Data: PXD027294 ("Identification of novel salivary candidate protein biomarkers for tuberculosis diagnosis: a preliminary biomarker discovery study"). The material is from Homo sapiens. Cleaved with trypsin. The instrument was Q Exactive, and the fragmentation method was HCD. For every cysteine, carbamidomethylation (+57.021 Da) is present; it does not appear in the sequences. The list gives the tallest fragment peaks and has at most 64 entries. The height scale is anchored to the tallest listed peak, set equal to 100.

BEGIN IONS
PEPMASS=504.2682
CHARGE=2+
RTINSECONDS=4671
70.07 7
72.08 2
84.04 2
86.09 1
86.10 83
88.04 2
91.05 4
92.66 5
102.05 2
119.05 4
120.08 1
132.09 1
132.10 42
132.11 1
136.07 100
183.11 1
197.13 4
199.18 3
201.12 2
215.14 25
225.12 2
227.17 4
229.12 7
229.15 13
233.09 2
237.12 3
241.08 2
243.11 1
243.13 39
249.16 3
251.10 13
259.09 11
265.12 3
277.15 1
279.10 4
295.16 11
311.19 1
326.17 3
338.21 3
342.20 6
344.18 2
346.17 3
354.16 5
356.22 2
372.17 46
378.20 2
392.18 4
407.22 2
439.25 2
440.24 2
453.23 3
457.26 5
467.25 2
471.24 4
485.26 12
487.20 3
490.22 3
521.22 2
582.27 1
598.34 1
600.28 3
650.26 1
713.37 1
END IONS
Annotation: 132.10 [y1 +L]; 295.16 [y2 +Y]; 243.13 [b2 +IE]; 372.17 [b3 +E]; 485.26 [b4 +I]; 598.34 [b5 +L]; 713.37 [b6 +D]; 277.15 [y2-18]; 392.18 [y3-18]; 225.12 [b2-18]; 354.16 [b3-18]; 467.25 [b4-18]; 215.14 [a2]; 344.18 [a3]; 457.26 [a4]; 199.18 [int(IL-28)]; 201.12 [int(LD-28)]; 227.17 [int(IL)]; 229.12 [int(LD)]; 241.08 [int(EE-18)]; 251.10 [int(DY-28)]; 259.09 [int(EE)]; 279.10 [int(DY)]; 338.21 [int(EIL-18)]; 342.20 [int(ILD)]; 356.22 [int(EIL)]; 471.24 [int(EILD)]; 84.04 [immonium E-18]; 86.10 [immonium L/I]; 88.04 [immonium D]; 102.05 [immonium E]; 136.07 [immonium Y]
Proposed sequence: IEEILDYL (99%)
Modifications: none | Calculated mass: 1006.5223 Da | Share of listed intensity explained: 84% | Bonds covered: 6 of 7 | Specificity: one end was not made by the enzyme